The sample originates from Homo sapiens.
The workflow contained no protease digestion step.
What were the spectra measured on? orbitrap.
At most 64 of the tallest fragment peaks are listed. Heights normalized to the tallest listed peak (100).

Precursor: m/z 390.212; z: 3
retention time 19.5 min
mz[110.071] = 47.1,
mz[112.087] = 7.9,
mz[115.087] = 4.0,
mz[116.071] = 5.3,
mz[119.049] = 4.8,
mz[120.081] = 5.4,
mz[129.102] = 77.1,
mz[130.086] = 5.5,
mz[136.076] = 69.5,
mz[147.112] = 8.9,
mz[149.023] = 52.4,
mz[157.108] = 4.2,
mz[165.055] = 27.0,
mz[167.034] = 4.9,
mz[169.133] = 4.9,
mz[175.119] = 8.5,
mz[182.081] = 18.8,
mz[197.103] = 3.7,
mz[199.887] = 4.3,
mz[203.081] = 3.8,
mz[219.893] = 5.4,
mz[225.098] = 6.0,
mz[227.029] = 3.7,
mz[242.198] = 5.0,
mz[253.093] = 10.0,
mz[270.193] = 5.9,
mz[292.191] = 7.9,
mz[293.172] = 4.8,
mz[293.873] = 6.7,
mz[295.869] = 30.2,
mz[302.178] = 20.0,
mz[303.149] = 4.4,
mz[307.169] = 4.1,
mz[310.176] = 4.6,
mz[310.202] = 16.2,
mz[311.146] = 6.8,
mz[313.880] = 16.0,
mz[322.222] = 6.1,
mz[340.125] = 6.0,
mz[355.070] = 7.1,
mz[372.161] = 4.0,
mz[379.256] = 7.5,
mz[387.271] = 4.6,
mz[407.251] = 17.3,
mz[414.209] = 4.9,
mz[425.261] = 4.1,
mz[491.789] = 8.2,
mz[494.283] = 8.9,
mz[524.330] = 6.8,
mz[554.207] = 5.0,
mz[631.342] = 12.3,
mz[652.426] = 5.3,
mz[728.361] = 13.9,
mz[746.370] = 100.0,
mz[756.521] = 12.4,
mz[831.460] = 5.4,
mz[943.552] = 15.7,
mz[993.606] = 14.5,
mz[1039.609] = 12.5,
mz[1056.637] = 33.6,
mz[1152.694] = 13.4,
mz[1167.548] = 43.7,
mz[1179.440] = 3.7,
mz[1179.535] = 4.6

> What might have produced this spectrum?
RLHSHDIKY, 99%

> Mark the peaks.
110.07	imm(H)
112.09	imm(R-NH3)
136.08	imm(Y)
182.08	y1
242.20	a2
270.19	b2
307.17	b5-H2O++
310.18	y2
340.13	internal-SHD
379.26	a3
407.25	b3
494.28	b4
631.34	b5
728.36	b6-H2O
746.37	b6